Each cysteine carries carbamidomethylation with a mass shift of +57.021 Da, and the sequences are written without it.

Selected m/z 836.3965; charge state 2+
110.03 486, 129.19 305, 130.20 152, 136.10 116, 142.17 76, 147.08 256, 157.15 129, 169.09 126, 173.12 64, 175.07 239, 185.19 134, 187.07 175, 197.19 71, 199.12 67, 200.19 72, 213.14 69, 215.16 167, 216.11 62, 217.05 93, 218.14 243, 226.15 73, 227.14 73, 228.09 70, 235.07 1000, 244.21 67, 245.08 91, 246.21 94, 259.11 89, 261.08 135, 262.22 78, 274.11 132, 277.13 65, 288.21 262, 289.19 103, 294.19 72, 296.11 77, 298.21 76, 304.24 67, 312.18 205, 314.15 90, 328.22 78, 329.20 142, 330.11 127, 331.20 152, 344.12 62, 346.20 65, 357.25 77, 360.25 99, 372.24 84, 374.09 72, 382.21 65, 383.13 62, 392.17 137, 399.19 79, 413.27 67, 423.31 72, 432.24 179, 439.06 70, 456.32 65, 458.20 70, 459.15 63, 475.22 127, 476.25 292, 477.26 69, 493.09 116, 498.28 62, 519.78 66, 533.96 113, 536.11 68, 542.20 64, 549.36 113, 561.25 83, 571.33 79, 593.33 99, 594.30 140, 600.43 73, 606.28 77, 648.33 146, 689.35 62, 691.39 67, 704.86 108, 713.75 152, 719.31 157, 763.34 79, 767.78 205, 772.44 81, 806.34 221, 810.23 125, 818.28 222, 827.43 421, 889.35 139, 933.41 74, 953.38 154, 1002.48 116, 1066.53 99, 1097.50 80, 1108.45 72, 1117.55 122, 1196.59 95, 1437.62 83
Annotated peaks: 129.19 [y1-H2O]; 147.08 [y1]; 187.07 [a2]; 197.19 [b2-H2O]; 200.19 [y2-H2O]; 215.16 [b2]; 218.14 [y2]; 312.18 [b3-H2O]; 314.15 [y3-NH3]; 330.11 [b3]; 331.20 [y3]; 360.25 [y7++]; 432.24 [y4]; 459.15 [b4]; 533.96 [y10++]; 561.25 [y5]; 606.28 [b5]; 648.33 [y6]; 691.39 [a6]; 719.31 [b6 or y7]; 806.34 [y8]; 827.43 [precursor-H2O++]; 953.38 [y9 or b8]; 1066.53 [y10]
Putative peptide: ITDEM[Oxidation]LM[Oxidation]SASETLAK (99%)
Modified residues: oxidation on M5 and oxidation on M7
Theoretical neutral mass: 1670.7743 Da
Error: +2.5 ppm
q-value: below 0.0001
Observed mass: 1670.778 Da
Stretches of unproven order: I1-T2, L6-M7

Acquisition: Sample source (organism): Salmonella phage SPN3US. Sample conditions: material: cells; medium: M9CA medium with glucose. Digest: trypsin. Instrument of acquisition: Orbitrap Fusion Lumos. Fragment tolerance: 0.5 m/z.